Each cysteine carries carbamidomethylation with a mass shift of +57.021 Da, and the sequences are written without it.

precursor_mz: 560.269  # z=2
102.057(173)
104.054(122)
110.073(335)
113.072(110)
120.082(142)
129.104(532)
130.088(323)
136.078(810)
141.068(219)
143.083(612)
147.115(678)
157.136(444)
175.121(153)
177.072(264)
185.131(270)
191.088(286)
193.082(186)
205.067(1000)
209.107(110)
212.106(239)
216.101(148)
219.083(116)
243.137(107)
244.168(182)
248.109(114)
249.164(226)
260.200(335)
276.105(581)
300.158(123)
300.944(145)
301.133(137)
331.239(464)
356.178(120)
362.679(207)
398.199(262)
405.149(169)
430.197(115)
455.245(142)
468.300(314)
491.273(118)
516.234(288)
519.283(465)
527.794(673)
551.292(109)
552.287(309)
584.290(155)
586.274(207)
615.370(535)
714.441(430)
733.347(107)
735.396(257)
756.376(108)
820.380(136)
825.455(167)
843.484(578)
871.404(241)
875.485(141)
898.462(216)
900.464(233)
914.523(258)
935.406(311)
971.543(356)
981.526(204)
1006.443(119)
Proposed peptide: LADSFYM(ox)TR (very high, 99%)
PTMs: oxidation on M7 | Backbone bonds with an ion: 6 of 8 | Source protein: MarR family transcriptional regulator (RAK27_12040, A0AAW9JRL5) | Location: 55-63
Matched peaks: imm M = 104.05, imm F = 120.08, imm Y = 136.08, a(2) = 157.14, y(1) = 175.12, b(2) = 185.13, b(3) = 300.16, y(4) = 586.27, y(5) = 733.35, y(6)-CH4SO = 756.38, y(6) = 820.38, y(7)-CH4SO = 871.40, y(7) = 935.41, y(8) = 1006.44
Probably co-isolated: M(ox)GAEVFHALK, charge 2, m/z 559.79; its peaks: y(1) = 147.12, b(2) = 205.07, y(2) = 260.20, b(3) = 276.11, y(3) = 331.24, b(4) = 405.15, y(4) = 468.30, y(5) = 615.37, y(6) = 714.44, y(7) = 843.48, y(8) = 914.52, y(9) = 971.54

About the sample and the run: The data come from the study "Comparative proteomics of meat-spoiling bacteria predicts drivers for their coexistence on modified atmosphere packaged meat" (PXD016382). Sample conditions: material: bacterial cells; medium: meat simulation medium; time: exponential growth phase. enzyme=trypsin. Acquired on Q Exactive HF-X with HCD.